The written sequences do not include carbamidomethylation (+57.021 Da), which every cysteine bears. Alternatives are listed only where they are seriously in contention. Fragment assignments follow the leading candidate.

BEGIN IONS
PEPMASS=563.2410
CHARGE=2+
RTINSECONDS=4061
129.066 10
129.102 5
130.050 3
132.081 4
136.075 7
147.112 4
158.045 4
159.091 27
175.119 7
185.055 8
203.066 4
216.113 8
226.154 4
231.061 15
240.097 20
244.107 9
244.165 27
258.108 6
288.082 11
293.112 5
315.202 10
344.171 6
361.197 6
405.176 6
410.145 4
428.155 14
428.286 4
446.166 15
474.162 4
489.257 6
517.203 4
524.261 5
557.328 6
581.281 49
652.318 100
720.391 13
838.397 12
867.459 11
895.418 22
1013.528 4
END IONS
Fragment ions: y1 175.119, y2 361.197, y3 524.261, y4 581.281, y5 652.318, y6 838.397, y7 895.418, b2 231.061, b3 288.082, b4 474.162, y2-NH3 344.171, a2 203.066, a4 446.166, internal AG 129.066, internal GW-CO 216.113, internal GW 244.107, imm Y 136.075, imm W 159.091
Call: N[Deamidated]DGWAGYWR
Reliability: near certain, 98%
Chemical formula: C52H64N14O15; Monoisotopic mass: 1124.4676 Da; Error: -0.1 ppm; Backbone bonds with an ion: 7 of 8; Source protein: pH-regulated antigen PRA1 (PRA1, P87020); Location: 124-132; Taxon: Candida albicans; Neutral mass: 1124.467 Da

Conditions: The sample was prepared from Candida albicans. Conditions of this sample: strain: SC5314; material: biofilm-derived extracellular vesicles; medium: RPMI 1640 with HEPES; time: 48 h biofilm growth. Cleaved with trypsin. Instrument for these spectra: Q Exactive HF.